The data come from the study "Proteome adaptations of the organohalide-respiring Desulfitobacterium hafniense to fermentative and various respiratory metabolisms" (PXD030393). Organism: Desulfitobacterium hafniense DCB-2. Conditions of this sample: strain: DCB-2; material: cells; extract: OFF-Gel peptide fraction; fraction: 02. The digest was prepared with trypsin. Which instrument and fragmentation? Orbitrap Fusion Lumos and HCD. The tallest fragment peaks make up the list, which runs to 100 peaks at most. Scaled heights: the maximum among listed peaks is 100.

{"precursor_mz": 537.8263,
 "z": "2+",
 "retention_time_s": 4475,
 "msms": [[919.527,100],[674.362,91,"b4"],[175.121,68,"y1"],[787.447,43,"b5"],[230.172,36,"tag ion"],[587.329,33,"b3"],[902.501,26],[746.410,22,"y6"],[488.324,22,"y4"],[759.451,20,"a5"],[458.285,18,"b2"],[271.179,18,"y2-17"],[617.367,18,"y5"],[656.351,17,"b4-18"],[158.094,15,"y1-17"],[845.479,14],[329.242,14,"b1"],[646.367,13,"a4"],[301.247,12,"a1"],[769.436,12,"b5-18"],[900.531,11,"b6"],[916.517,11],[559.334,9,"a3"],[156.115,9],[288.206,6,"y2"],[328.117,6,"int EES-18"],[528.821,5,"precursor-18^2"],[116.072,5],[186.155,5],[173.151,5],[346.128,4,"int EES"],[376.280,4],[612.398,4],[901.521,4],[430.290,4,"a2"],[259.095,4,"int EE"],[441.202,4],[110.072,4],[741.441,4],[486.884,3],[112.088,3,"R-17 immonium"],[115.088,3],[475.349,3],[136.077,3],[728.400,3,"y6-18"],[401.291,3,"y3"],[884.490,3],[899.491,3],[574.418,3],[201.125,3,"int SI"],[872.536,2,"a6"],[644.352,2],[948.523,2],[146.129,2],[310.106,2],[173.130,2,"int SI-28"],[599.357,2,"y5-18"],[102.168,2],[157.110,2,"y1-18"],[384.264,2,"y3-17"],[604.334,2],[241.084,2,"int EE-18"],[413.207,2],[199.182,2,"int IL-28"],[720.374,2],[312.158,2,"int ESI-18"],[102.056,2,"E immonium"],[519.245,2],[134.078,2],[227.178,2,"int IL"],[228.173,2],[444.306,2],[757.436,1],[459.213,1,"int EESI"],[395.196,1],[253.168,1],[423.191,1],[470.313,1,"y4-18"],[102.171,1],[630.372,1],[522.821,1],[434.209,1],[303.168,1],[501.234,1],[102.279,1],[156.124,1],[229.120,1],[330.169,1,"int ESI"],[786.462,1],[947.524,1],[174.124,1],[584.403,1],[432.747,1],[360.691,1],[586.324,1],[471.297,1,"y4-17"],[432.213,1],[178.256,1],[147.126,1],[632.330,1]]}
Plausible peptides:
  [TMT6plex]-VEESILR (confidence 50%)
  [TMT6plex]-VEESIIR (confidence 50%)
The sequence fits with Ile and with Leu.